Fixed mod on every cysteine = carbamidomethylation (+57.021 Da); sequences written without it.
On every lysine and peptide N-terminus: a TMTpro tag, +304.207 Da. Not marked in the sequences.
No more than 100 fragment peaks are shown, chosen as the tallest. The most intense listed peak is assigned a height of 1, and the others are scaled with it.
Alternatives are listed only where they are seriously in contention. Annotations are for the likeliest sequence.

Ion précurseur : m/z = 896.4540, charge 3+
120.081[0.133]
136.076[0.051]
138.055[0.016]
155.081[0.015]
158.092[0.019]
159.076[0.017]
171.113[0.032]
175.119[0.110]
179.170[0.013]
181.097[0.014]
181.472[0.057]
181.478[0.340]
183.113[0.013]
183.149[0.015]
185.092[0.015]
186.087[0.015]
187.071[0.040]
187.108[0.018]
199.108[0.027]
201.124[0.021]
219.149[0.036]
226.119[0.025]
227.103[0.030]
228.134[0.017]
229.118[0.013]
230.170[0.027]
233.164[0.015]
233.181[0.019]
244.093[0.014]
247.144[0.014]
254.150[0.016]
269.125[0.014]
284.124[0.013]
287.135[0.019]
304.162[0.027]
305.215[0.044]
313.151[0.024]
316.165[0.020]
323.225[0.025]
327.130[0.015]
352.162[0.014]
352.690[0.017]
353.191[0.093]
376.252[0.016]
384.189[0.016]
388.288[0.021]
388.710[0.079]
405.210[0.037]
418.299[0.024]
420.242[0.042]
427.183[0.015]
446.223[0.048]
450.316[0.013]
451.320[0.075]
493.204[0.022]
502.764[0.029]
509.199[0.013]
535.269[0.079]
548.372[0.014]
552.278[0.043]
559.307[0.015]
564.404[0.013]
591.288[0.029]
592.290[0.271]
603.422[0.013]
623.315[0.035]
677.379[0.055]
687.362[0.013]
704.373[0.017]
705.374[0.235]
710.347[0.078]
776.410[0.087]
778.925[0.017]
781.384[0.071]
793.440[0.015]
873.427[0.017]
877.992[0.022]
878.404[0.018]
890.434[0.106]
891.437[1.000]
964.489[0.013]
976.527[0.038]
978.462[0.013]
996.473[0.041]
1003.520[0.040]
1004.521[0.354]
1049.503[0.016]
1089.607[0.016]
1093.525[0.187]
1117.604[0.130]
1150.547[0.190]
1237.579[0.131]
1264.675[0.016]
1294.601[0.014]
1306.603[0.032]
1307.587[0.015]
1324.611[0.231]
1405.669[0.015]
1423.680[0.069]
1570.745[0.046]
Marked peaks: immonium F at 120.081, internal GP at 155.081, y_1-NH3+ at 158.092, internal AS at 159.076, internal GL at 171.113, y_1+ at 175.119, internal PT-H2O at 181.097, internal NA at 186.087, internal AD at 187.071, internal VS at 187.108, internal PT at 199.108, internal DL-CO at 201.124, internal FV-CO at 219.149, internal DL at 229.118, internal FV at 247.144, y_2-NH3+ at 287.135, y_2+ at 304.162, whole tag at 305.215, internal PTN at 313.151, internal PTNA at 384.189, y_3+ at 405.210, b_1+ at 420.242, b_2+ at 535.269, y_4+ at 552.278, b_3+ at 592.290, y_5+ at 623.315, a_4+ at 677.379, b_4-H2O+ at 687.362, b_4+ at 705.374, y_6+ at 710.347, b_5+ at 776.410, y_7+ at 781.384, b_6-H2O+ at 873.427, y_8-NH3+ at 878.404, b_6+ at 891.437, a_7+ at 976.527, y_9-H2O+ at 978.462, y_9+ at 996.473, b_7+ at 1004.521, a_8+ at 1089.607, y_10+ at 1093.525, b_8+ at 1117.604, y_11+ at 1150.547, y_12+ at 1237.579, b_9+ at 1264.675, y_13-H2O+ at 1306.603, y_13-NH3+ at 1307.587, y_13+ at 1324.611, y_14-H2O+ at 1405.669, y_14+ at 1423.680, y_15+ at 1570.745
Hits:
#1 DDGLADLLFVSSGPTNASAFTER (99%)
Modifications: only the fixed ones | Formula: C111[13C]7H184N28[15N]2O41 | Matched intensity: 73% | Bonds covered: 21 of 22 | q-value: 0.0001 | Protein: Microtubule-associated protein 4 (Map4, P27546) | Protein positions: 146-168 | Neutral mass: 2686.340 Da | Stretches of unproven order: T15-N16

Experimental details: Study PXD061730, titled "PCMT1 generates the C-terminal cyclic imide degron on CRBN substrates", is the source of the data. The study covers Homo sapiens and Mus musculus. Experimental condition: run type: fraction series; material: hippocampus; tmt channels: wild type and Crbn knockout mice (4 each); fraction: 7. Protein cleavage by trypsin. Setup: Orbitrap Eclipse, HCD.